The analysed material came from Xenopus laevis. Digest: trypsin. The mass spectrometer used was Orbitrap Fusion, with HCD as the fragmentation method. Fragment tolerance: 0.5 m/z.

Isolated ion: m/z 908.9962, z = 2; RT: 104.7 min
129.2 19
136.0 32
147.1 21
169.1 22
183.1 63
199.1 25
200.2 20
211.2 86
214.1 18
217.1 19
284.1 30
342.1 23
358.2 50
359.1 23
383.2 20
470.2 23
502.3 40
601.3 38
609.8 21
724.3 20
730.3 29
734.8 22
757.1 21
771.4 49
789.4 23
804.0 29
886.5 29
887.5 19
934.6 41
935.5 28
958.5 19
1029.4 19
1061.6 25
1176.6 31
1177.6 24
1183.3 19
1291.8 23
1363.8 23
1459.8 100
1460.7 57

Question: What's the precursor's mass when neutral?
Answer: Subtract 1.00728 from the m/z and multiply the result by 2: 1815.978 Da.

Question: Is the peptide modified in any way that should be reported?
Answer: No reportable modification.

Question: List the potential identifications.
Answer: PLFPADELYGIVGANLK (secure)

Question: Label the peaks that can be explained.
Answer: y1-H2O at 129.2 | Imm-Y at 136.0 | y1 at 147.1 | a2 at 183.1 | b2 at 211.2 | b3 at 358.2 | y5 at 502.3 | y6 at 601.3 | y14(2+) at 730.3 | y8 at 771.4 | y15(2+) at 804.0 | y9 at 934.6 | y9 iso1 at 935.5 | y11 at 1176.6 | y11 iso1 at 1177.6 | y12 at 1291.8 | y14 at 1459.8 | y14 iso1 at 1460.7

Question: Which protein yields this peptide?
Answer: Methylcrotonoyl-CoA carboxylase beta chain, mitochondrial (mccc2.S, A2VD97), residues 309 to 325 (shared; other genes: 1).

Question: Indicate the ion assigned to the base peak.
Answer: m/z 1459.8 is labelled y14, which refers to the last 14 residues (PADELYGIVGANLK), charge 1+.